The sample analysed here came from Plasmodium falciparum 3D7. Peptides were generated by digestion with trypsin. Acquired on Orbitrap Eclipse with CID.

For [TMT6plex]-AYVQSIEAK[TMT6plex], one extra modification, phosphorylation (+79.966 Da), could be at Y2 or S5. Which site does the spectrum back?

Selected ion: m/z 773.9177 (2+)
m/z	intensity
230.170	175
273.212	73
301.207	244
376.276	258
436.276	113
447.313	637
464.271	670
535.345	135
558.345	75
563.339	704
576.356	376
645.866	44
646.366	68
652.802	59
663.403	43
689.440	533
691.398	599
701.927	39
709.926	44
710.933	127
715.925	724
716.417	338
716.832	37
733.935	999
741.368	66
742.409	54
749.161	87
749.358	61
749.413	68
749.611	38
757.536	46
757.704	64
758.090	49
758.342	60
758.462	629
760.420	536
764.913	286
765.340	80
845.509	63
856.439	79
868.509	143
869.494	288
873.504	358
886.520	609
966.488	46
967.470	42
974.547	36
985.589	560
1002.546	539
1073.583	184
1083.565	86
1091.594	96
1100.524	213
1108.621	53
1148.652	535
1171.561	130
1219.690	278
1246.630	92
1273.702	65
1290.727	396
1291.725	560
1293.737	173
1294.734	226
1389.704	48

Position of the modification: S5. Written out: [TMT6plex]-AYVQS[Phospho]IEAK[TMT6plex]. What is seen for b2 at 464.271, b3 at 563.339 and b4 at 691.398 fits S5 and does not fit Y2.

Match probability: 99%
Peak labels:
ion	m/z
y1	376.276
y2	447.313
y3	576.356
y4	689.440
y5	856.439
y7	1083.565
y8	1246.630
b1	301.207
b2	464.271
b3	563.339
b4	691.398
b7	1100.524
b8	1171.561
y3-H2O	558.345
y5-H3PO4	758.462
y6-H3PO4	886.520
y6-H2O	966.488
y6-NH3	967.470
y7-H3PO4	985.589
y8-H3PO4	1148.652
b5-H3PO4	760.420
b6-H3PO4	873.504
b7-H3PO4	1002.546
b8-H3PO4	1073.583
a1	273.212
a2	436.276
a3	535.345
a4	663.403
p-H2O²⁺	764.913
cleaved tag	230.170